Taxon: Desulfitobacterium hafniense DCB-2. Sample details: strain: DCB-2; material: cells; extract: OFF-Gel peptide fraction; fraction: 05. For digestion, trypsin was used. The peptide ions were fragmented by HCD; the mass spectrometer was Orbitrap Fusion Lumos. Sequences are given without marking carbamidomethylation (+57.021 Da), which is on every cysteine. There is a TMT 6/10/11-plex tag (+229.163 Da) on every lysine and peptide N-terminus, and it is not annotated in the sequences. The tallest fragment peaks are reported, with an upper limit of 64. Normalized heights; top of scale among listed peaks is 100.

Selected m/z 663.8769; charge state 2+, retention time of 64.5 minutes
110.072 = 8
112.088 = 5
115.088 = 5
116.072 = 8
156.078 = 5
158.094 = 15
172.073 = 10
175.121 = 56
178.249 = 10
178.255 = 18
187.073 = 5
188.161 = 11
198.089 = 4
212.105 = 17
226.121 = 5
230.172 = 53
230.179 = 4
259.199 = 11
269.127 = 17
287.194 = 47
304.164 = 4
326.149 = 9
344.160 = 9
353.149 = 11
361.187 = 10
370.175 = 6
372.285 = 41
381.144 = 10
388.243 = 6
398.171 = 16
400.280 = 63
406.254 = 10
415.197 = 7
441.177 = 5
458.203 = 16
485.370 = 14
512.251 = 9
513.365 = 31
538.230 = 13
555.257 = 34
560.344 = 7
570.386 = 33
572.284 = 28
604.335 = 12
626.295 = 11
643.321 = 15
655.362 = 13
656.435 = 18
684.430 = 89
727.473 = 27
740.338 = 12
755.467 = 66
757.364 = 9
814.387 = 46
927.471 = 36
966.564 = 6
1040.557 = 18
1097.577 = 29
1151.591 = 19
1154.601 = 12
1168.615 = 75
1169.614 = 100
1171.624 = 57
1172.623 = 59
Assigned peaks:
175.121 y1 +R
304.164 y2 +E
361.187 y3 +G
572.284 y5 +PN
643.321 y6 +A
757.364 y7 +N
814.387 y8 +G
927.471 y9 +I
1040.557 y10 +L
287.194 b1 +G
400.280 b2 +L
513.365 b3 +I
570.386 b4 +G
684.430 b5 +N
755.467 b6 +A
966.564 b8 +PN
158.094 y1-NH3
344.160 y3-NH3
458.203 y4-NH3
555.257 y5-NH3
626.295 y6-NH3
740.338 y7-NH3
259.199 a1
372.285 a2
485.370 a3
656.435 a5
727.473 a6
655.362 prec-NH3(2+)
172.073 internal-GN
187.073 internal-GE
212.105 internal-PN
269.127 internal-PNG
398.171 internal-PNGE
112.088 immonium R-NH3
230.172 cleaved tag
Proposed sequence: GLIGNAPNGER - 0.99
PTMs: only the fixed ones
Monoisotopic mass: 1325.7255 Da
Precursor error: +10.4 ppm
Precursor neutral mass: 1325.739 Da
Stretches of unproven order: P7-N8